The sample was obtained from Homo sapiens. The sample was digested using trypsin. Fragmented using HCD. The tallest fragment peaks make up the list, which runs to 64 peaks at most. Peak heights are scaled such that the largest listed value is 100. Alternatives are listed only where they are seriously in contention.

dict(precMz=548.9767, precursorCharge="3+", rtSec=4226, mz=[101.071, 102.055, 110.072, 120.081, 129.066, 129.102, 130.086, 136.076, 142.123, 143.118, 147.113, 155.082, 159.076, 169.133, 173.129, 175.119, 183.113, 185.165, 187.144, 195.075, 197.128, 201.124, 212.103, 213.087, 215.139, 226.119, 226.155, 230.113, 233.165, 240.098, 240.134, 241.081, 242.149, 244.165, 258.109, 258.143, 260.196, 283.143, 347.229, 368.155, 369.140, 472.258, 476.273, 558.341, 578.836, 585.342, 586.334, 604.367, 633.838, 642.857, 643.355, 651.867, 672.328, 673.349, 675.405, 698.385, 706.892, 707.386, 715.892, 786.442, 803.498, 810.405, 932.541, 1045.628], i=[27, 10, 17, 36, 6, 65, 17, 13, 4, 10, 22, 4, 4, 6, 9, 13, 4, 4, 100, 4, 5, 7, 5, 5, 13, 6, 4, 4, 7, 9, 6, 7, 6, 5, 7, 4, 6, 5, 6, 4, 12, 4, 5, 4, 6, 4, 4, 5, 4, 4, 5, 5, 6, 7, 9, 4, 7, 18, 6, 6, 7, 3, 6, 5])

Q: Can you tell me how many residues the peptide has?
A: 14 amino acid residues.

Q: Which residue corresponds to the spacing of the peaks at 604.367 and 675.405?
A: With a residue mass of 71.037, alanine (A) matches the gap of 71.038.

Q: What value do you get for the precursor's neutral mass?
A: 1643.908 Da, found by subtracting 1.00728 from the m/z and multiplying the difference by 3.

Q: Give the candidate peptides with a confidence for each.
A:
1. TLQEQLEKAKESLK | almost certain, 99%

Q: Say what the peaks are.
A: 101.071 [imm(Q)]; 102.055 [imm(E)]; 129.102 [y1-H2O]; 130.086 [y1-NH3]; 147.113 [y1]; 173.129 [int(SL-CO)]; 183.113 [int(SL-H2O)]; 187.144 [a2]; 197.128 [b2-H2O]; 201.124 [int(SL)]; 215.139 [b2]; 230.113 [int(QE-CO)]; 240.098 [int(QE-H2O)]; 240.134 [int(EK-H2O)]; 242.149 [int(LQ)]; 258.109 [int(QE)]; 258.143 [int(EK)]; 260.196 [y2]; 347.229 [y3]; 476.273 [y4]; 578.836 [y10-NH3(2+)]; 604.367 [y5]; 642.857 [y11-H2O(2+)]; 643.355 [y11-NH3(2+)]; 651.867 [y11(2+)]; 675.405 [y6]; 706.892 [y12-H2O(2+)]; 707.386 [y12-NH3(2+)]; 715.892 [y12(2+)]; 803.498 [y7]; 932.541 [y8]; 1045.628 [y9]

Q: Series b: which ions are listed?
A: b2.

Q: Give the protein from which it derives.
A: Pinin (PNN, Q9H307), residues 7 to 20.